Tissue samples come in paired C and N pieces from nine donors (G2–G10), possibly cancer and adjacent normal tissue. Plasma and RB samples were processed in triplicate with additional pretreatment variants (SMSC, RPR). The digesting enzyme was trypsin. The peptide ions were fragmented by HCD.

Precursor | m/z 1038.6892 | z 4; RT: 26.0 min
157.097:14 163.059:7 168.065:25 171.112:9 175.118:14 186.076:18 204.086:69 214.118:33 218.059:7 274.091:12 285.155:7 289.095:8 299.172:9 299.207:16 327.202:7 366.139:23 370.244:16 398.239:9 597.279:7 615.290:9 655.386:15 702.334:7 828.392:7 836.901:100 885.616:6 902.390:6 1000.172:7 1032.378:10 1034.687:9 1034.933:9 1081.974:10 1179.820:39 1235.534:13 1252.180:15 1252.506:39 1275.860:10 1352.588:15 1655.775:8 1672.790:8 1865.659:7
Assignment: GVGLAGC(cam)P(ox)SAC(cam)QC(cam)NPHGSYGGTC(cam)DPATGQC(cam)SC(cam)RPGVGGLR
Match confidence: 35%
Assignments: 157.097 b2; 171.112 internal-GL; 175.118 y1; 214.118 b3; 218.059 internal-GC(cam); 289.095 internal-C(cam)Q; 299.172 internal-GLAG; 299.207 a4; 327.202 b4; 370.244 a5; 398.239 b5; 597.279 b7-H2O; 615.290 b7; 655.386 y7; 702.334 y13 2+; 828.392 y16-NH3 2+; 836.901 y16 2+; 1081.974 y21 2+; 1179.820 y33 3+; 1235.534 y24 2+; 1252.180 y35 3+; 1252.506 y35 3+ M+1; 1275.860 y36 3+; 1352.588 y26 2+; 1655.775 y16-NH3; 1672.790 y16